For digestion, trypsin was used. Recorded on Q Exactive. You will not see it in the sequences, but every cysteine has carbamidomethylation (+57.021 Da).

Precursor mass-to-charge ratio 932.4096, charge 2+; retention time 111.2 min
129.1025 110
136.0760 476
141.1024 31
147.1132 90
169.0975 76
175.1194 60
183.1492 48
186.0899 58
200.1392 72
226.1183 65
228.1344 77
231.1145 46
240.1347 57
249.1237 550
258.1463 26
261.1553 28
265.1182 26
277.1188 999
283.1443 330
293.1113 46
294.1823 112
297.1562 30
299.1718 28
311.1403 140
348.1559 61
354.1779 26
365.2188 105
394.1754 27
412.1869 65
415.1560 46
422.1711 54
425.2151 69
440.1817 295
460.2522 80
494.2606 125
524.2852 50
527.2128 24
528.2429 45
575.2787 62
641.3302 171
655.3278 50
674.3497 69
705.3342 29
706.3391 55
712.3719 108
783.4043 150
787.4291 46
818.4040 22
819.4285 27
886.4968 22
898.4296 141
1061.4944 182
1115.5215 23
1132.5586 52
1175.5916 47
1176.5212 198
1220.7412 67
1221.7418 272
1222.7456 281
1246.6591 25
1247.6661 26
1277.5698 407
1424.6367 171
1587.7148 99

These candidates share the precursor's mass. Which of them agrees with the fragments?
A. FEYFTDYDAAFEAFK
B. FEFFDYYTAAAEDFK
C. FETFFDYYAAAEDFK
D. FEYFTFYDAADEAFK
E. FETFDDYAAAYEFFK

A, FEYFTDYDAAFEAFK. Matched ions (b and y): 15 for A, 4 for B, 4 for C, 10 for D and 4 for E.

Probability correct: 0.99
Assigned peaks: 129.1025 is y1-H2O | 136.0760 is Y immonium | 147.1132 is y1 | 249.1237 is a2 | 265.1182 is internal EY-CO | 277.1188 is b2 | 283.1443 is internal YF-CO | 293.1113 is internal EY | 294.1823 is y2 | 311.1403 is internal YF | 348.1559 is internal AFE | 365.2188 is y3 | 412.1869 is a3 | 422.1711 is b3-H2O | 440.1817 is b3 | 494.2606 is y4 | 527.2128 is internal YFTD | 641.3302 is y5 | 712.3719 is y6 | 783.4043 is y7 | 898.4296 is y8 | 1061.4944 is y9 | 1176.5212 is y10 | 1277.5698 is y11 | 1424.6367 is y12 | 1587.7148 is y13